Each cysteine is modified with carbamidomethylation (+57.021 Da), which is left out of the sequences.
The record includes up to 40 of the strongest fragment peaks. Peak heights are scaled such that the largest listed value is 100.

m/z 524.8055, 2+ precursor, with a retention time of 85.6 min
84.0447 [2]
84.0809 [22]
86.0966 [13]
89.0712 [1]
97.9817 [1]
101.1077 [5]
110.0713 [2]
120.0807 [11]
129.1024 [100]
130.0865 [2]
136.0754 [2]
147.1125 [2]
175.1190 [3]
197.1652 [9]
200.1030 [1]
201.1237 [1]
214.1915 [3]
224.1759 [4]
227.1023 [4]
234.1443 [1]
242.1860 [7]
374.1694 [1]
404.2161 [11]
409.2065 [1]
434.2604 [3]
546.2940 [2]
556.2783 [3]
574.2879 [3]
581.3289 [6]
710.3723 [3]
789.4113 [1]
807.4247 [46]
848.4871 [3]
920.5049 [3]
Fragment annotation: 129.1024 -> y1-H2O+, 807.4247 -> y7+, 84.0809 -> imm. K-NH3, 86.0966 -> imm. L/I, 404.2161 -> y7++, 120.0807 -> imm. F, 242.1860 -> b2+, 581.3289 -> y5+, 101.1077 -> a1+, 227.1023 -> internal PE, 224.1759 -> b2-H2O+, 710.3723 -> y6+, 574.2879 -> internal PEFSL, 434.2604 -> y4+, 214.1915 -> a2+, 920.5049 -> y8+, 130.0865 -> y1-NH3+, 84.0447 -> imm. E-H2O, 147.1125 -> y1+, 234.1443 -> y2+, 374.1694 -> internal PEF, 789.4113 -> y7-H2O+, 201.1237 -> internal SL
Best match: KIPEFSLSK (prob. 99%)
PTMs: none
Molecular formula: C49H81N11O14
Share of listed intensity explained: 90%
Bonds covered: 7 of 8
Source protein: 3-hydroxyisobutyryl-CoA hydrolase, mitochondrial (hach-1, Q19278)
Species: Caenorhabditis elegans
Neutral mass: 1047.596 Da
Stretches of unproven order: S6-L7

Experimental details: The material is from Caenorhabditis elegans. Sample details: material: whole animals, neuronal proteins labelled by TurboID; genotype: pan-neuronal pkc-1(A160E) gain of function; pan-neuronal TurboID; time: young adult; extract: streptavidin-enriched proteins, total peptides. For digestion, trypsin was used. The peptide ions were fragmented by HCD; the mass spectrometer was Q Exactive HF.